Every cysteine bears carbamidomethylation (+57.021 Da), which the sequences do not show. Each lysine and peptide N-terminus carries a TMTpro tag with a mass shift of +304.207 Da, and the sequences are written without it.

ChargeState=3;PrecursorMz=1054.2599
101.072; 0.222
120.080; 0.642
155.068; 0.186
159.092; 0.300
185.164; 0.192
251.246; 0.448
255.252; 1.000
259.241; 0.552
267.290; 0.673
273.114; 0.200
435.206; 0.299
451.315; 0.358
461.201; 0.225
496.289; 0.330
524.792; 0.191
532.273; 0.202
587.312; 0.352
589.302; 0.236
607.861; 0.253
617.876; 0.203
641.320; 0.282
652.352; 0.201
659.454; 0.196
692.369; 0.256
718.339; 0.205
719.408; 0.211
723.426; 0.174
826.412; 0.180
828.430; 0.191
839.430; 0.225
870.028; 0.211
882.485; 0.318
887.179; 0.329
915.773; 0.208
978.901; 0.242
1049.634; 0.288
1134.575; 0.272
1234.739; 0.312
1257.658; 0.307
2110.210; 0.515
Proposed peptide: LLQFLVDTAMPASVITTQGLAVPDTVR, low, 60%; else TNAQHLDHIMFRMGLLAVLRSK as its M+1 isotope, very low, 5%
The evidence is split between these peptides.
Fragment ions, taking the likeliest candidate: imm. F at 120.08 | y5 at 587.31 | b8 at 1234.74 | y12 at 1257.66 | imm. Q at 101.07 | b3 at 659.45

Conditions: Sample species: Cricetulus griseus. Sample details: run type: fraction series; strain: CHO-K1 GS; material: cells; extract: tryptic peptides, high pH reversed-phase fraction; fraction: fraction 4. The protease used was trypsin. Spectra were acquired on timsTOF Pro.